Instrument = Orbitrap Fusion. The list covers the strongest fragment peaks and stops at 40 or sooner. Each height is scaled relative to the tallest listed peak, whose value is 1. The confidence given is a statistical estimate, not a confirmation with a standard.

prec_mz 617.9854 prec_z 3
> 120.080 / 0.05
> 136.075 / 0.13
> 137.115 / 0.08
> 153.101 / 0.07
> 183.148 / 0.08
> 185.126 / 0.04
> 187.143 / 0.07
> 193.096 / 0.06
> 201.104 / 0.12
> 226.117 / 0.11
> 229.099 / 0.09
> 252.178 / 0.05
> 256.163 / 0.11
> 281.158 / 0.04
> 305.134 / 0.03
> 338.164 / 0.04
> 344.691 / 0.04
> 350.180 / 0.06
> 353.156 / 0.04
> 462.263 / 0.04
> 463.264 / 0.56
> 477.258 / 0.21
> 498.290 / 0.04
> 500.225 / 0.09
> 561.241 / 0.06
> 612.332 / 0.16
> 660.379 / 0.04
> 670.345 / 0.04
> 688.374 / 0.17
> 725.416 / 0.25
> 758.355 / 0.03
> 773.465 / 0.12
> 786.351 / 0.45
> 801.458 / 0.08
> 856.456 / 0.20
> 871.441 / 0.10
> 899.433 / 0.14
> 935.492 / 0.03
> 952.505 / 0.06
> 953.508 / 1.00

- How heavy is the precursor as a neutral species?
  1850.934 Da, obtained as 3 × (m/z − 1.00728).

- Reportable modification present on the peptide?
  Yes - a heavy SILAC label on R1, phosphorylation on S3 and a heavy SILAC label on R15.

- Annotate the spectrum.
  185.126 (y1) | 256.163 (y2) | 498.290 (y4) | 612.332 (y5) | 725.416 (y6) | 856.456 (y7) | 953.508 (y8) | 477.258 (y8++) | 281.158 (b2) | 561.241 (b4) | 786.351 (b6) | 899.433 (b7) | 935.492 (y8-H2O) | 350.180 (b3-H3PO4) | 463.264 (b4-H3PO4) | 688.374 (b6-H3PO4) | 344.691 (b6-H3PO4++) | 801.458 (b7-H3PO4) | 758.355 (a6) | 871.441 (a7) | 201.104 (PM-CO internal) | 226.117 (PQ internal) | 229.099 (PM internal)

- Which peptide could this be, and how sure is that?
  1) R[Label:13C(6)15N(4)]NS[Phospho]LPQIPMLNLEAR[Label:13C(6)15N(4)] 99%

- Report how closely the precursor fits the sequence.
  A theoretical m/z of 617.9853 puts the error at +0.2 ppm.

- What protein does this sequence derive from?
  Protein-tyrosine kinase 2-beta (PTK2B, Q14289), residues 373 to 387.

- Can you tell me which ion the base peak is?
  The signal at m/z 953.508 corresponds to y8, namely the last 8 residues (PMLNLEAR), charge 1+.

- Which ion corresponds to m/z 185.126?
  m/z 185.126: y1, the last residue (R), charge 1+.